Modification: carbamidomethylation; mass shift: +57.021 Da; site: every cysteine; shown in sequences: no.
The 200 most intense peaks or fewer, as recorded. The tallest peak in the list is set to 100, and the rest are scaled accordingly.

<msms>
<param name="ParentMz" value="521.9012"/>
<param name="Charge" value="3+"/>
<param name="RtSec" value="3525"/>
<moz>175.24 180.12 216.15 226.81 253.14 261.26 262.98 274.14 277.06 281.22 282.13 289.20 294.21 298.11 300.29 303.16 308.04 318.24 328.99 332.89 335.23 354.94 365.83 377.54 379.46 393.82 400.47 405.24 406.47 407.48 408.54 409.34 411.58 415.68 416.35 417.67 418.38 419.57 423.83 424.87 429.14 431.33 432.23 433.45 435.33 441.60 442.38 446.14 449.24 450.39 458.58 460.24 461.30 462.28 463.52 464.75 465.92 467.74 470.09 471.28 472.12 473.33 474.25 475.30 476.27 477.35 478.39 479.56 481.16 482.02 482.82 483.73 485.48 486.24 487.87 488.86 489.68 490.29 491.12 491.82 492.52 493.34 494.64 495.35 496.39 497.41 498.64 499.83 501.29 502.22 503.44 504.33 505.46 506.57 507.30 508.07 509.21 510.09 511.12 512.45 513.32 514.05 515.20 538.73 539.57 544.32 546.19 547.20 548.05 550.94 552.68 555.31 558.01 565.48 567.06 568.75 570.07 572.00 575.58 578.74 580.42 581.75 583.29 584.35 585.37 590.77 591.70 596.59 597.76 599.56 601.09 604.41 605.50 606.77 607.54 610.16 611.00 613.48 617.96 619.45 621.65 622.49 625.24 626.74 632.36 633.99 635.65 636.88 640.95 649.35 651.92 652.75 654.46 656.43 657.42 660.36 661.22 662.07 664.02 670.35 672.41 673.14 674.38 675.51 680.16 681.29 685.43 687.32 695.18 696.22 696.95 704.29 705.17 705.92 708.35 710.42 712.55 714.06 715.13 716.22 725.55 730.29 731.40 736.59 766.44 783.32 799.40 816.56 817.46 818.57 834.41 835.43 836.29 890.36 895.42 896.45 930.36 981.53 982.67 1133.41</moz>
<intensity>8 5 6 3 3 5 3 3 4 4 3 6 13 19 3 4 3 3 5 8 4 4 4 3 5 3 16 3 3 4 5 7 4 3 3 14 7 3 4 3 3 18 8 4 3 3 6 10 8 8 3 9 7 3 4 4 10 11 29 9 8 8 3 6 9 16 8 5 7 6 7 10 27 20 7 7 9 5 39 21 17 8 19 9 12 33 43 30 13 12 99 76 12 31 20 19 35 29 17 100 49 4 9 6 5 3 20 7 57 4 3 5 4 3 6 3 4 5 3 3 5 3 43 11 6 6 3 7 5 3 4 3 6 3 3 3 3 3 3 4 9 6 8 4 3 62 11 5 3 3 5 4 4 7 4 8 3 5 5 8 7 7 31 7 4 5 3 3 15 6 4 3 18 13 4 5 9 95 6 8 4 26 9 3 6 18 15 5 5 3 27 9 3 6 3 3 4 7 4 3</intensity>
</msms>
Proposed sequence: HCGDIFCQDHLR(+6)
Estimated probability: 99%
Formula: C58[13C]6H96N22O20S2; Mass error: +0.2 ppm; Bond coverage: 9 of 11; From protein: Glutamine sensor PIB2 (PIB2, P53191); Protein positions: 476-487; Taxon: Saccharomyces cerevisiae; Measured neutral mass: 1562.682 Da
Explained peaks:
294.21  y2 +LR(+6)
431.33  y3 +H
546.19  y4 +D
674.38  y5 +Q
834.41  y6 +C
417.67  y6^2+
981.53  y7 +F
491.12  y7^2+
548.05  y8^2+ +I
633.99  y10^2+ +GD
714.06  y11^2+ +C
298.11  b2 +HC
470.09  b4 +GD
583.29  b5 +I
730.29  b6 +F
890.36  b7 +C
446.14  b7^2+
1133.41  b9 +QD
471.28  b4 13C
547.20  y4 13C
584.35  b5 13C
675.51  y5 13C
731.40  b6 13C
835.43  y6 13C
982.67  y7 13C

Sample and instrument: Organism(s): Saccharomyces cerevisiae. Experimental condition: run type: fraction series; material: daughter cells; time: one synchronized cell cycle from virgin G1 cells; fraction: 11. Enzyme: trypsin. Mass spectrometer used: LTQ Orbitrap. Fragment m/z values are accurate only to about 0.5.